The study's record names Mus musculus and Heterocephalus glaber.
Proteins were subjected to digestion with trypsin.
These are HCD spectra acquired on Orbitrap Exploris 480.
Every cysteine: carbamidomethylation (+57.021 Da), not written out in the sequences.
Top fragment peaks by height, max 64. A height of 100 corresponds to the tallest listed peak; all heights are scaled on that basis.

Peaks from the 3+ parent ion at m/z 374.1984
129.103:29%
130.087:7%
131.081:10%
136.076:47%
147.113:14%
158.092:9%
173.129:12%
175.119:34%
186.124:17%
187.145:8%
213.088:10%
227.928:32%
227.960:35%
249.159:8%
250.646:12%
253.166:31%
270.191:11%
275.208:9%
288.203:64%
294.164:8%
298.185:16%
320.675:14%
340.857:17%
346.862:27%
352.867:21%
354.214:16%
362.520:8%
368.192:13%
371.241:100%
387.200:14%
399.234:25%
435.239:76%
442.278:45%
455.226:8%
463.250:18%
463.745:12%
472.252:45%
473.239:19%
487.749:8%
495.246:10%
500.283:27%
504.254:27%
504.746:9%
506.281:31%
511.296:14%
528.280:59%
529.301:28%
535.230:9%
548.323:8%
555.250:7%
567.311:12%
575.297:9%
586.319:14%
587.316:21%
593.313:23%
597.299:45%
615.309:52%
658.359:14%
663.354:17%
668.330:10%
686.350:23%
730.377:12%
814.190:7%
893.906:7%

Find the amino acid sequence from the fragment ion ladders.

Given a precursor m/z of 374.1984 and a charge of 3+, the neutral mass equals 1119.573 Da.

For the y series, read from the C-terminus and start from water plus a proton (19.018):
y1 175.119: +156.101 = R
y2 288.203: +113.084 = L/I
y3 435.239: +147.036 = M(+15.99)
y4 506.281: +71.042 = A
y5 593.313: +87.032 = S
Gap between the last y ion and the whole peptide (MH+): 527.27 = an open gap

Here is the b series, read from the N-terminus and starting from a proton (1.007):
b2 270.191: +269.184 = a gap, perhaps L/I + R
b3 399.234: +129.043 = E
b4 528.280: +129.046 = E
b5 615.309: +87.029 = S
b6 686.350: +71.041 = A
MH+ less water exceeds the last b ion by 416.22, corresponding to an open gap

So far the sequence reads [gap 269.184]EESAM(+15.99)LR, with masses in place of the unread parts. L is written for L/I.

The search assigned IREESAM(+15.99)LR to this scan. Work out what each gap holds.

269.184: IR, 269.185 by calculation
The whole peptide comes to 1119.571 Da, against 1119.573 measured.

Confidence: 0.99
Peak assignments:
y1-NH3 158.092
y1 175.119
b2-NH3 253.166
b2 270.191
y2 288.203
prec-CH4SO+++ 352.867
prec-H2O+++ 368.192
a3 371.241
b3 399.234
y3 435.239
y4-CH4SO 442.278
y8-CH4SO++ 472.252
y8-H2O++ 495.246
a4 500.283
y8++ 504.254
y4 506.281
b4 528.280
y5-H2O 575.297
a5 587.316
y5 593.313
b5-H2O 597.299
b5 615.309
b6-H2O 668.330
b6 686.350